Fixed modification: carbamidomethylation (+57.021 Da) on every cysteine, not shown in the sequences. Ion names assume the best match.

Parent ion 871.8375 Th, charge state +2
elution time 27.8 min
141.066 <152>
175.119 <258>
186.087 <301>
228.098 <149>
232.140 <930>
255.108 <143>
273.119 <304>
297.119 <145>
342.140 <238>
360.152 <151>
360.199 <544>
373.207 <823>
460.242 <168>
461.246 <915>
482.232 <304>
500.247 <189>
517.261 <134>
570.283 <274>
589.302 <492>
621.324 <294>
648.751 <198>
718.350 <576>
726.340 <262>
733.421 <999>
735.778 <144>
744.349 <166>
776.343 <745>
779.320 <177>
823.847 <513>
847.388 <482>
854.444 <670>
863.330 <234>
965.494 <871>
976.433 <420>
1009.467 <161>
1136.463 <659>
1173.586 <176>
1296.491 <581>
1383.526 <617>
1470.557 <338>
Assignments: 175.119 y1 +R, 232.140 y2 +G, 360.199 y3 +Q, 461.246 y4 +T, 589.302 y5 +Q, 718.350 y6 +E, 847.388 y7 +E, 976.433 y8 +E, 1136.463 y9 +C, 1296.491 y10 +C, 648.751 y10²⁺, 1383.526 y11 +S, 1470.557 y12 +S, 735.778 y12²⁺, 186.087 b3 +GGA, 273.119 b4 +S, 360.152 b5 +S, 255.108 b4-H2O, 342.140 b5-H2O, 863.330 p-NH3²⁺
Possible peptides:
1. GGASSSCCEEEQTQGR (99%)
Calculated mass: 1741.6632 Da
Precursor mass error: -1.6 ppm
Bonds covered: 13 of 15
Source protein: 18S rRNA aminocarboxypropyltransferase (TSR3, Q9UJK0)
Residues: 277-292
Organism: Homo sapiens
Precursor neutral mass: 1741.660 Da

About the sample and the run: Biological source: Homo sapiens. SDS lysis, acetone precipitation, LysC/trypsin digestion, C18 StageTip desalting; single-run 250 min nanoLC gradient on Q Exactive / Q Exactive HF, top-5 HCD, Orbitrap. The sample: material: primary fallopian tube epithelial cells. The peptides result from digestion with trypsin. Spectra were acquired by HCD fragmentation.